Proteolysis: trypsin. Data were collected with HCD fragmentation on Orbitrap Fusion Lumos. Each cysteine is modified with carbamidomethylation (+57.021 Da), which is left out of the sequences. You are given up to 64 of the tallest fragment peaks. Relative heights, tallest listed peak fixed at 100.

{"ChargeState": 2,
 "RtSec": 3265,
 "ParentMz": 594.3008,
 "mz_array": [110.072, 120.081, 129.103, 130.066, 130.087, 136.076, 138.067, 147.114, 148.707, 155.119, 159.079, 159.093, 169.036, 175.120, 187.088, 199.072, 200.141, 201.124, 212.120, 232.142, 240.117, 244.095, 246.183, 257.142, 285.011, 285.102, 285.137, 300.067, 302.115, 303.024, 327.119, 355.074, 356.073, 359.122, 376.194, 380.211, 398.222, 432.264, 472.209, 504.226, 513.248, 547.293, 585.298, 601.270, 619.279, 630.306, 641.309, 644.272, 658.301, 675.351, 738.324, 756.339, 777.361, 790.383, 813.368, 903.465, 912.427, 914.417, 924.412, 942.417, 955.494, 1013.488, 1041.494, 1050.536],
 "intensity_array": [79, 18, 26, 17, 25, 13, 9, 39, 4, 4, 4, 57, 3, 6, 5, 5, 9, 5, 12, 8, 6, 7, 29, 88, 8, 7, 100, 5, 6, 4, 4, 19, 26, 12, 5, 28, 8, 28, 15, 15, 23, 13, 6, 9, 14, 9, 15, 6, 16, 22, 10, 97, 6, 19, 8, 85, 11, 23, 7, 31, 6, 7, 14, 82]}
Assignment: HFLDQDWVK
Confidence: 99%
Modified residues: none
Chemical formula: C56H78N14O15
Precursor error: +8.4 ppm
Bonds covered: 8 of 8
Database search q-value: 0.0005
Peaks accounted for:
147.11	y1
246.18	y2
432.26	y3
547.29	y4
675.35	y5
790.38	y6
903.47	y7
1050.54	y8
285.14	b2
398.22	b3
513.25	b4
641.31	b5
756.34	b6
942.42	b7
1041.49	b8
129.10	y1-H2O
130.09	y1-NH3
380.21	b3-H2O
738.32	b6-H2O
924.41	b7-H2O
257.14	a2
914.42	a7
1013.49	a8
585.30	prec-H2O++
244.10	internal DQ
302.12	internal DW
359.12	internal DQD
472.21	internal LDQD
110.07	imm. H
120.08	imm. F
159.09	imm. W